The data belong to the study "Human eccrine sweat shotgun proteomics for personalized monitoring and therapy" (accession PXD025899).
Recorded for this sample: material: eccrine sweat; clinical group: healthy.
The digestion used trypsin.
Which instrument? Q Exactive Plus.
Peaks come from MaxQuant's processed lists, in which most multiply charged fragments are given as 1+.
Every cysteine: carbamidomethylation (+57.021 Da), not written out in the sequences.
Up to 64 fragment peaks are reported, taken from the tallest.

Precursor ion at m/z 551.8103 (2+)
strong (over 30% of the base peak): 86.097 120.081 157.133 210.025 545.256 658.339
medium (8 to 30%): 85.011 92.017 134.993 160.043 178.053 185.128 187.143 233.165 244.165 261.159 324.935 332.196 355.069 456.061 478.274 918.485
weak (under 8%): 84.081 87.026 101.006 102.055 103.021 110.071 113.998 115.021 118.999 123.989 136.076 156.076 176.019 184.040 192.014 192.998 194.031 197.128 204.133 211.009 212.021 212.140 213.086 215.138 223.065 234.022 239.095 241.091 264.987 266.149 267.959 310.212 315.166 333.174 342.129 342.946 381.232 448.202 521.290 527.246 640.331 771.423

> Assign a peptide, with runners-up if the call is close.
AIFILPDEGK (confidence 99%)

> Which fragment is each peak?
y5 (545.26) | imm. L/I (86.10) | a2 (157.13) | imm. F (120.08) | y6 (658.34) | b2 (185.13) | int(IF-CO) (233.17) | int(IF) (261.16) | b3 (332.20) | y8 (918.49) | y3-H2O (315.17) | int(PDE) (342.13) | y4 (448.20) | int(PD) (213.09) | y3 (333.17) | y2 (204.13) | y5-H2O (527.25) | y7 (771.42) | imm. K-NH3 (84.08) | imm. E (102.06) | y6-H2O (640.33)

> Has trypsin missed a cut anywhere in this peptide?
None were missed.

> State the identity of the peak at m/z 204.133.
The ion y2 accounts for m/z 204.133: the last 2 residues (GK), charge 1+.